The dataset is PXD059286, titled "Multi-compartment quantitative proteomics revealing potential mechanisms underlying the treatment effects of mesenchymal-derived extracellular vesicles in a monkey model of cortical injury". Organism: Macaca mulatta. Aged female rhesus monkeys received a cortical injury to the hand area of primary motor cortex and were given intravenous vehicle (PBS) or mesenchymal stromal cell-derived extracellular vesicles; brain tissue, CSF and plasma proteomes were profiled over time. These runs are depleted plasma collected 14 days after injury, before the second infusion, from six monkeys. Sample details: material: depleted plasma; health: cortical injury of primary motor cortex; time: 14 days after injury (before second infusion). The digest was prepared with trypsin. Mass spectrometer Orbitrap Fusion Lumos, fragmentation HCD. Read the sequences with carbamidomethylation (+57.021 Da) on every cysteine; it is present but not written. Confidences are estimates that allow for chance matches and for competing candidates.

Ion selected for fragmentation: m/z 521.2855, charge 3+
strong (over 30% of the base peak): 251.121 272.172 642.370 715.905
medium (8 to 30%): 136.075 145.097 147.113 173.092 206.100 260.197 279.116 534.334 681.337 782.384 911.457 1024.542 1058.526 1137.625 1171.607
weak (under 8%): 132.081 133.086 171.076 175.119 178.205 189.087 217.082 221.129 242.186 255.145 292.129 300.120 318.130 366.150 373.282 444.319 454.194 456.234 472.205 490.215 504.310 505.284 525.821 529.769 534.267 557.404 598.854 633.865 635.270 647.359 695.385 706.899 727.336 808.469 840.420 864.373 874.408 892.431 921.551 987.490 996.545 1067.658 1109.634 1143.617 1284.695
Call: MFSEPARADIALLK (99%)
Formula: C70H116N18O20S; Monoisotopic mass: 1560.8334 Da; Matched intensity: 51%; Bonds covered: 9 of 13; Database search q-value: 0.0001; Neutral mass: 1560.835 Da
Labelled peaks: y1 at 147.11; internal SE-CO at 189.09; internal SE at 217.08; y2-H2O at 242.19; a2 at 251.12; y2 at 260.20; b2 at 279.12; b3 at 366.15; y3 at 373.28; y4 at 444.32; y10-NH3++ at 525.82; y10++ at 534.33; y5 at 557.40; y11++ at 598.85; y12++ at 642.37; y13-H2O++ at 706.90; y13++ at 715.91; y10 at 1067.66
Probable co-eluting peptide: TATSEYQTFFDPR, 3+, precursor 521.58. Ions: b2 at 173.09; y1 at 175.12; y2 at 272.17; b5 at 490.22; y4 at 534.27; y5 at 681.34; y6 at 782.38